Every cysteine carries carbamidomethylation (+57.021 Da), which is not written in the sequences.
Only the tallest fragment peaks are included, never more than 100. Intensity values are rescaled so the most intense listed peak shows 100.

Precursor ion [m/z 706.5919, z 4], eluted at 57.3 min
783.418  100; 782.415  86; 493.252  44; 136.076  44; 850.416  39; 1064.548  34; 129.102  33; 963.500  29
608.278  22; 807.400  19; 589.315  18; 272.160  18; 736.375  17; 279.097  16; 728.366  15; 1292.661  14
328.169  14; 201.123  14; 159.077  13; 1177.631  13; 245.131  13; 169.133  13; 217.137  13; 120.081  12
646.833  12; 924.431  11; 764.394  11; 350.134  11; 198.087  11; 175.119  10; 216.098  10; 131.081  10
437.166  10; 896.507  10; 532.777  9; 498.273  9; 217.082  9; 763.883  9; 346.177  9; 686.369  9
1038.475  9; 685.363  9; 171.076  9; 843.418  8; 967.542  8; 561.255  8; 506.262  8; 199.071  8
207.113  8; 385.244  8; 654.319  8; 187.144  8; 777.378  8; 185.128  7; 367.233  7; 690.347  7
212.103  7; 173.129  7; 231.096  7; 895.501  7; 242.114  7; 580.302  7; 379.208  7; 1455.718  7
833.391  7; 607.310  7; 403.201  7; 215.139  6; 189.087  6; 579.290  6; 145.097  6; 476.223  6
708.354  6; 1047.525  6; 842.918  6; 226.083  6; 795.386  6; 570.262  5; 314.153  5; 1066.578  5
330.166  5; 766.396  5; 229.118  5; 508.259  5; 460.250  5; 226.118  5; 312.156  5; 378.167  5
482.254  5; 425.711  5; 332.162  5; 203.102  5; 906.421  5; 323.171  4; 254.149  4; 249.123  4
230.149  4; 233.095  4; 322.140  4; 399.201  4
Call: KTEFTTSENTASAYDLTLNKDNGFR
Conf.: near certain, 99%
Could also be: none
Chemical formula: C121H187N33O45 | Theoretical neutral mass: 2822.3359 Da | Precursor mass error: +0.9 ppm | Explained intensity: 58% | Bond coverage: 21 of 24 | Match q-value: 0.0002 | Species: Treponema denticola | Observed mass: 2822.338 Da | Order not fixed by the main ion series: K1-T2, E3-F4, G23-F24
Annotated peaks:
493.252,y4+
136.076,Y immonium
850.416,y7+
1064.548,y9+
963.500,y8+
608.278,y5+
807.400,y14++
589.315,y10++
736.375,y6+
279.097,int YD
728.366,y12++
1292.661,y11+
201.123,int DL-CO
159.077,int AS
1177.631,y10+
120.081,F immonium
646.833,y11++
924.431,b8+
350.134,int AYD
198.087,int NT-H2O
175.119,y1+
216.098,int NT
131.081,int AS-CO
437.166,int SAYD
532.777,y9++
217.082,int SE
763.883,y13++
1038.475,b9+
171.076,int TS-H2O
843.418,y15++ iso1
561.255,b10-H2O++
506.262,b4+
199.071,int SE-H2O
187.144,int LT-CO
777.378,b7-H2O+
690.347,b6-H2O+
231.096,int TE
379.208,y3+
1455.718,y12+
833.391,y7-NH3+
607.310,b5+
215.139,int LT
189.087,int TS
476.223,y4-NH3+
708.354,b6+
1047.525,y9-NH3+
842.918,y15++
795.386,b7+
570.262,b10++
330.166,int DLT
229.118,int DL
312.156,int DLT-H2O
378.167,int TEF
482.254,y8++
425.711,y7++
203.102,int TT
906.421,b8-H2O+
249.123,int FT
230.149,b2+
322.140,int SAY
Likely co-fragmented peptide: LMTVAIPPQNAAGK/2 at m/z 705.89, with b2+ 245.131, b3+ 346.177, y5+ 460.250, y7+ 685.363, y8+ 782.415, y9+ 895.501

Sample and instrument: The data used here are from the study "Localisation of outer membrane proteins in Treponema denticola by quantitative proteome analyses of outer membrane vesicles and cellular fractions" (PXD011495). This one is from Treponema denticola ATCC 35405. The protein sample was treated with trypsin for digestion. These spectra were measured on Q Exactive.